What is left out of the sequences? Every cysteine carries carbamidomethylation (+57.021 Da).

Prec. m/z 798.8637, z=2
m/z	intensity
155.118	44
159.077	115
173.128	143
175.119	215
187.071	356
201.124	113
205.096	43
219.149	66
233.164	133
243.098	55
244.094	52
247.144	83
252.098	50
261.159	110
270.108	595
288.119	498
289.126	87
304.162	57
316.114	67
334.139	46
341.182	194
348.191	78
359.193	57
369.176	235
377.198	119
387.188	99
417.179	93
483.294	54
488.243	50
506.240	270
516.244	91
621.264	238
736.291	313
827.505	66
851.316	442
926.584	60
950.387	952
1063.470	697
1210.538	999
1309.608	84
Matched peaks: 175.119 = y1 +R, 377.198 = y3 +AM, 506.240 = y4 +E, 621.264 = y5 +D, 736.291 = y6 +D, 851.316 = y7 +D, 950.387 = y8 +V, 1063.470 = y9 +I, 1210.538 = y10 +F, 1309.608 = y11 +V, 187.071 = b2 +GE, 288.119 = b3 +T, 387.188 = b4 +V, 270.108 = b3-H2O, 369.176 = b4-H2O, 516.244 = b5-H2O, 159.077 = a2, 359.193 = a4, 173.128 = internal TV-CO, 201.124 = internal TV, 219.149 = internal VF-CO, 233.164 = internal FI-CO, 247.144 = internal VF, 261.159 = internal FI, 316.114 = internal DEA, 348.191 = internal TVF
Likeliest peptide: GETVFIVDDDEAMR
ID confidence: 0.99
Formula: C67H105N17O26S | Monoisotopic mass: 1595.7137 Da | Mass error: -0.6 ppm | Explained intensity: 88% | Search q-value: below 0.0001 | From protein: Two component transcriptional regulator, LuxR family (Rmet_1194, Q1LP46) | Residues: 12-25 | Measured neutral mass: 1595.713 Da | Residues the ladder does not order: G1-E2, A12-M13

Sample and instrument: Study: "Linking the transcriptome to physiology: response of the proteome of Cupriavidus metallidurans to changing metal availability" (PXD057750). Sample from Cupriavidus metallidurans CH34. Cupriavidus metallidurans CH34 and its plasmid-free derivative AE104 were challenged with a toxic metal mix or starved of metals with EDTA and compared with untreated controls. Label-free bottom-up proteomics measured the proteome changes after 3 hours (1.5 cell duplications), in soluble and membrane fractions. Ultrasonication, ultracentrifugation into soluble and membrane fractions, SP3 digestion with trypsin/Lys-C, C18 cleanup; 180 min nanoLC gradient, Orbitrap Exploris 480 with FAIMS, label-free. Conditions of this sample: medium: Tris-buffered mineral salt medium with sodium gluconate. Proteins were digested with trypsin. Instrument = Orbitrap Exploris 480; fragmentation = HCD.